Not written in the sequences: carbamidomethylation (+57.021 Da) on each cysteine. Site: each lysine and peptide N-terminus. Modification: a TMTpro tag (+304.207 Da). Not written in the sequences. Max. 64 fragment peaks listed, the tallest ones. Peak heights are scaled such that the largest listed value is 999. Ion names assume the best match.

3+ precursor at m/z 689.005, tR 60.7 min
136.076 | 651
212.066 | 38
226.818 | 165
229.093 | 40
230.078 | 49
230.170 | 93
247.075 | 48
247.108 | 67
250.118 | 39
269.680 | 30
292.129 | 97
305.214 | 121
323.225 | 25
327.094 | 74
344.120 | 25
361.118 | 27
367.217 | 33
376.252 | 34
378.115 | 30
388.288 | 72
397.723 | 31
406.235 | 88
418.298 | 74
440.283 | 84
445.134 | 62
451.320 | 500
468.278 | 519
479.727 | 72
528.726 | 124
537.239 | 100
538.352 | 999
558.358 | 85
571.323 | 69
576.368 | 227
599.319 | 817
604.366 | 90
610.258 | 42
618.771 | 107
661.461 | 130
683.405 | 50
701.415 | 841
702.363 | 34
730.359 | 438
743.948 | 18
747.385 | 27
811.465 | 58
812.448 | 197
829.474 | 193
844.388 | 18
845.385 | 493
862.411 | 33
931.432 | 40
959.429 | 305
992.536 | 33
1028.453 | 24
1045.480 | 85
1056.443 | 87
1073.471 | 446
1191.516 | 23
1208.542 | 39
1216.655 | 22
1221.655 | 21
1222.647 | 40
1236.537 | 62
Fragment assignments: Imm-Y 136.076, int NN 229.093, int DN 230.078, int MD 247.075, y(2)²⁺ 269.680, int YQ 292.129, whole tag 305.214, int DNN 344.120, int MDN 361.118, int MMD 378.115, y(4)-H2O²⁺ 406.235, a(1) 440.283, y(1) 451.320, b(1) 468.278, y(2) 538.352, a(2) 571.323, b(2) 599.319, y(3)-H2O 683.405, y(3) 701.415, a(3) 702.363, b(3) 730.359, y(4)-H2O 811.465, y(4)-NH3 812.448, y(4) 829.474, b(4) 845.385, a(5) 931.432, b(5) 959.429, y(5) 992.536, a(6) 1045.480, b(6)-NH3 1056.443, b(6) 1073.471, a(7) 1208.542, b(7) 1236.537
Matches:
1. YMMDNNYQYSK - 99%
PTMs: only the fixed ones | Theoretical neutral mass: 2063.9942 Da | Matched intensity: 79% | Neutral mass: 2063.993 Da

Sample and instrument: Proteolytic enzyme: trypsin. Acquisition instrument: Orbitrap Fusion Lumos.